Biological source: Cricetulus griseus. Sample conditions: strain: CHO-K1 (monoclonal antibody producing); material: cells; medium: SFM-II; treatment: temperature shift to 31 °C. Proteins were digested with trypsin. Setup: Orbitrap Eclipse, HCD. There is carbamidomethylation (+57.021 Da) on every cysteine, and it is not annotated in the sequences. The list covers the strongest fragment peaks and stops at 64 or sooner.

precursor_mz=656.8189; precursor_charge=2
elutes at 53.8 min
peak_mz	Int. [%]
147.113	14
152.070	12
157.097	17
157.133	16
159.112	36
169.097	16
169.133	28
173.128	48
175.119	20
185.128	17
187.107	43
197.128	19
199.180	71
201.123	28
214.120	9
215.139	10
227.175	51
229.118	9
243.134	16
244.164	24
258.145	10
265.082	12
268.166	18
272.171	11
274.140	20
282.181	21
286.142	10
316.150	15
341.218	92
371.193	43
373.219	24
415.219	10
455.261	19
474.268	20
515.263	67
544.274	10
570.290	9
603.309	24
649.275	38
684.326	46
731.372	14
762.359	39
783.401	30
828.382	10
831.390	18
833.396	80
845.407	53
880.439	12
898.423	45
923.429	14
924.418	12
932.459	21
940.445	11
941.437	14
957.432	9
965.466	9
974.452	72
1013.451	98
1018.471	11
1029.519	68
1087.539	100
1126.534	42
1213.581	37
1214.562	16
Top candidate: VSLDDVNDNPPK
Probability correct: 99%
Formula: C55H89N15O22
Precursor mass error: -5.6 ppm
Explained intensity: 32%
Backbone bonds with an ion: 11 of 11
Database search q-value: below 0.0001
Peak identities: y1 147.113 | y2 244.164 | y3 341.218 | y4 455.261 | y5 570.290 | y6 684.326 | y7 783.401 | y8 898.423 | y9 1013.451 | y10 1126.534 | y11 1213.581 | b2 187.107 | b4 415.219 | b2-H2O 169.097 | b3-H2O 282.181 | a2 159.112 | internal SLD 316.150
Probable co-eluting peptide: LIIENQETPRT/2 at m/z 657.35, with b2 227.175 | y3 373.219 | y4 474.268 | y5 603.309 | y6 731.372 | y7 845.407 | y8 974.452 | y9 1087.539